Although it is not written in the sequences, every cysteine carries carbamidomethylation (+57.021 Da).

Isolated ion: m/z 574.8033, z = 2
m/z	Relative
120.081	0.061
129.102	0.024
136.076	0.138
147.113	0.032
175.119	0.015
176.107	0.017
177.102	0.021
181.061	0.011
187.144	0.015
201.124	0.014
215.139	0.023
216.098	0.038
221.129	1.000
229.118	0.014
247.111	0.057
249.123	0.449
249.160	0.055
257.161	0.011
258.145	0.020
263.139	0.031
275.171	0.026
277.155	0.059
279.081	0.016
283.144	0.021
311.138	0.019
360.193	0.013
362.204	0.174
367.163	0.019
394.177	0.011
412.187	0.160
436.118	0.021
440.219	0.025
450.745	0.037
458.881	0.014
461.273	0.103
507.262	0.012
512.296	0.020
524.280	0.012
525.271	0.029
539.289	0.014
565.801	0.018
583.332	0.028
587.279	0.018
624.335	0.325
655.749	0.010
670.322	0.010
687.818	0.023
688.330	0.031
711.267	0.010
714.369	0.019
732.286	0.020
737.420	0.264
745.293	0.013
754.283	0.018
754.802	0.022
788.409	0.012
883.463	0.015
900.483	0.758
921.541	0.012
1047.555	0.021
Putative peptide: TFYLYVSQK (confidence 99%)
PTMs: none
Molecular formula: C56H81N11O15
Monoisotopic mass: 1147.5914 Da
Explained intensity: 89%
From protein: FERM domain-containing protein 5 (FRMD5, Q7Z6J6)
Position in protein: 255-263
Observed mass: 1147.592 Da
Residues the ladder does not order: none
Interpreted peaks: 147.113 [y1 +K] | 275.171 [y2 +Q] | 362.204 [y3 +S] | 461.273 [y4 +V] | 624.335 [y5 +Y] | 737.420 [y6 +L] | 900.483 [y7 +Y] | 450.745 [y7^2] | 1047.555 [y8 +F] | 524.280 [y8^2] | 249.123 [b2 +TF] | 412.187 [b3 +Y] | 525.271 [b4 +L] | 688.330 [b5 +Y] | 129.102 [y1-H2O] | 257.161 [y2-H2O] | 258.145 [y2-NH3] | 883.463 [y7-NH3] | 394.177 [b3-H2O] | 507.262 [b4-H2O] | 670.322 [b5-H2O] | 221.129 [a2] | 565.801 [parent-H2O^2] | 216.098 [SQ internal] | 249.160 [YL-CO internal] | 263.139 [YV internal] | 277.155 [YL internal] | 283.144 [FY-CO internal] | 311.138 [FY internal] | 440.219 [YLY internal] | 539.289 [YLYV internal] | 120.081 [Imm-F] | 136.076 [Imm-Y]

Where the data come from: The material is from Homo sapiens. Protein cleavage by trypsin. The technique used to fragment the peptides was HCD.